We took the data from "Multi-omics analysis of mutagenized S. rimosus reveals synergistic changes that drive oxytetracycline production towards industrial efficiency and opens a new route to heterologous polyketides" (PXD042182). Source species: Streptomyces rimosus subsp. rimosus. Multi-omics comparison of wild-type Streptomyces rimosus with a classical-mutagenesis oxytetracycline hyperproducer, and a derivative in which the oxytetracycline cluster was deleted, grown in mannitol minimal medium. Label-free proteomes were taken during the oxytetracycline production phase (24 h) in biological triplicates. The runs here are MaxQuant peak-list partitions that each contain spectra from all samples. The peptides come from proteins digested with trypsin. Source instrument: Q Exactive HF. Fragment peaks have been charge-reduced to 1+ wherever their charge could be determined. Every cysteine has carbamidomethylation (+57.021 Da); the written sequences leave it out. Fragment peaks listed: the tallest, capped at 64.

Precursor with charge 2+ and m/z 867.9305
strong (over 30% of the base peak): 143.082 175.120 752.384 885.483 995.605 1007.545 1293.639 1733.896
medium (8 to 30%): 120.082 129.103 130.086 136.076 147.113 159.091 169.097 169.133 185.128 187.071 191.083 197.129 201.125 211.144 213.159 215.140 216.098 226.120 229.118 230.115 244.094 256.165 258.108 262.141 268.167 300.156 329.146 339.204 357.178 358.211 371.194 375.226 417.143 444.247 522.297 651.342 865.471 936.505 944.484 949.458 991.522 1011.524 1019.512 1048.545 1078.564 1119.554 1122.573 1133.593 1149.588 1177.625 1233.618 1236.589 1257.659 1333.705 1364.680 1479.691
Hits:
1. AALDAGNDAAITEFLDK (0.99)
Chemical formula: C75H119N19O28
Calculated monoisotopic mass: 1733.8472 Da
Precursor mass error: -0.4 ppm
Matched intensity: 40%
Protein: Uncharacterized protein (SRIMR7_05050, A0ABY3YUM9)
Position in protein: 176-192
Protein's organism: Streptomyces rimosus
Residues whose order the peaks leave open: G6-N7
Peak assignments: imm(F) at 120.082 | y1-H2O+ at 129.103 | y1-NH3+ at 130.086 | b2+ at 143.082 | y1+ at 147.113 | int DAG at 244.094 | b3+ at 256.165 | int DAA at 258.108 | y2+ at 262.141 | int ALD at 300.156 | int LDAG at 357.178 | b4+ at 371.194 | y3+ at 375.226 | y4+ at 522.297 | y5+ at 651.342 | y6+ at 752.384 | y7+ at 865.471 | y8+ at 936.505 | y9+ at 1007.545 | y10+ at 1122.573 | y12+ at 1293.639 | y13+ at 1364.680 | y14+ at 1479.691